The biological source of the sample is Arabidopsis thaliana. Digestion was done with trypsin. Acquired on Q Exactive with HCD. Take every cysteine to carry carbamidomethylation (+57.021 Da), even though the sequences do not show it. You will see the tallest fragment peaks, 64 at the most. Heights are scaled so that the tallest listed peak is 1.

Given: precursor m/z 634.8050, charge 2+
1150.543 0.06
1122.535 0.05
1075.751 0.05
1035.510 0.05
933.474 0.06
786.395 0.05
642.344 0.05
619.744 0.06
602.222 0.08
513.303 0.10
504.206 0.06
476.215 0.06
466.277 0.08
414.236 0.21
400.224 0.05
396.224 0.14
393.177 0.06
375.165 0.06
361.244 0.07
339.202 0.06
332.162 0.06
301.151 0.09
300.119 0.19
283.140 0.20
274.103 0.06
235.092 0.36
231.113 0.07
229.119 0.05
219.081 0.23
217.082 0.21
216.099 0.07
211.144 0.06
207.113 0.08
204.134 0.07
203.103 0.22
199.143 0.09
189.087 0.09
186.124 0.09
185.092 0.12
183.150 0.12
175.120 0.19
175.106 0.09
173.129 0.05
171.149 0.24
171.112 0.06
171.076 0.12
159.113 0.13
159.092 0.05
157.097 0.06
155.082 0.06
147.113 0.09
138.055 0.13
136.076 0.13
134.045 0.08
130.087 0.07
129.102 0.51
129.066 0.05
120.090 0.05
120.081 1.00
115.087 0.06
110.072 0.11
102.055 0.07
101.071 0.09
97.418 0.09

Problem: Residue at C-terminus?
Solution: Aspartate, symbol D.

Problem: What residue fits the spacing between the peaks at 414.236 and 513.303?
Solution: Gap: 99.067 | Match: valine (V) | Residue mass: 99.068

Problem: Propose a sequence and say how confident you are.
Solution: DGKLVESGFTTD
Conf.: 99%

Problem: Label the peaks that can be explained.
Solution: Imm-E 102.06, Imm-F 120.08, y1 134.05, y2-H2O 217.08, y2 235.09, int ESG 274.10, b3-H2O 283.14, b3 301.15, int SGFT 393.18, b4-H2O 396.22, b4 414.24, b5 513.30, b6 642.34, b8 786.40, b9 933.47

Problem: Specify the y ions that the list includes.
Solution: y1 and y2.